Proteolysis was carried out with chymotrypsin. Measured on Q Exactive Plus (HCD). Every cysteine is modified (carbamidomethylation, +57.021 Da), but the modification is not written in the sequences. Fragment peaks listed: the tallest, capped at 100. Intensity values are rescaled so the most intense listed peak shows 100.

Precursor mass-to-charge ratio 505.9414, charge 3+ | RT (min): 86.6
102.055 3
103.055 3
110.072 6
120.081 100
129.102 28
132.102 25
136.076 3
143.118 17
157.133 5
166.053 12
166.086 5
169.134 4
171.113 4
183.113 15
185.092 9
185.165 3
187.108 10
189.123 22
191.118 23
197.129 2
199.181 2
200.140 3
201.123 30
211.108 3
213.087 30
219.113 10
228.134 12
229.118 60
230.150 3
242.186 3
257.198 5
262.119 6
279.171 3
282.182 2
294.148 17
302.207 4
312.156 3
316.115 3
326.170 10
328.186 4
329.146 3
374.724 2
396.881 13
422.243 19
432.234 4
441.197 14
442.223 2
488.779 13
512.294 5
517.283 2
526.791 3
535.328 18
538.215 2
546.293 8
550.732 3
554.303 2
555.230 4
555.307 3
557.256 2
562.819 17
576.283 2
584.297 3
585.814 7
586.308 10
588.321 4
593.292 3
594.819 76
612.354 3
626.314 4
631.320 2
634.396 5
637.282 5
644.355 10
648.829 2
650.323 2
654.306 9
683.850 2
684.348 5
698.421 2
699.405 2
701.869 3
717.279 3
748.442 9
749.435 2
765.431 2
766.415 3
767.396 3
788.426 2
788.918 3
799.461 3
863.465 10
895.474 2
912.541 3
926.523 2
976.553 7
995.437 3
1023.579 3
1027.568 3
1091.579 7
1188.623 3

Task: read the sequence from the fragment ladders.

For precursor m/z 505.9414 and charge 3+: neutral mass 1514.802 Da.

Series: y; read from: C-terminus; start: water plus a proton (19.018):
y1 166.053: +147.035 = M(+15.99)
y2 294.148: +128.095 = K
y3 422.243: +128.095 = K
y4 535.328: +113.085 = L/I
y5 634.396: +99.068 = V
y6 748.442: +114.046 = N
y7 863.465: +115.023 = D
y8 976.553: +113.088 = L/I
y9 1091.579: +115.026 = D
y10 1188.623: +97.044 = P
From the last y ion to the intact peptide (MH+): 327.19 = an unread stretch

Reading the b ions from the N-terminus, with a proton (1.007) as the start:
b2 229.118: +228.111 = a gap that could be D + L/I, or E + V, or M + P
b3 328.186: +99.068 = V

Together the steps give {228.111}VPDLDNVLKKM(+15.99), with each open stretch written as its mass. L stands for leucine or isoleucine, which have the same mass.

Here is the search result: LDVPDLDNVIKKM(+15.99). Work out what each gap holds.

228.111 Da is LD, whose residues add up to 228.111.
Total: 1514.801 Da calculated, 1514.802 Da from the precursor.

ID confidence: confident
Peak assignments: 102.055 y1-CH4SO; 166.053 y1; 201.123 a2; 211.108 b2-H2O; 229.118 b2; 230.150 y2-CH4SO; 294.148 y2; 312.156 DVP internal; 326.170 PDL internal; 328.186 b3; 329.146 DNV internal; 374.724 y6++; 396.881 y10+++; 422.243 y3; 432.234 y7++; 441.197 PDLD internal; 488.779 y8++; 535.328 y4; 546.293 y9++; 562.819 y10-CH4SO++; 585.814 y10-H2O++; 586.308 y10-NH3++; 594.819 y10++; 612.354 y11-CH4SO++; 634.396 y5; 644.355 y11++; 654.306 PDLDNV internal; 701.869 y12++; 748.442 y6; 863.465 y7; 976.553 y8; 1091.579 y9; 1188.623 y10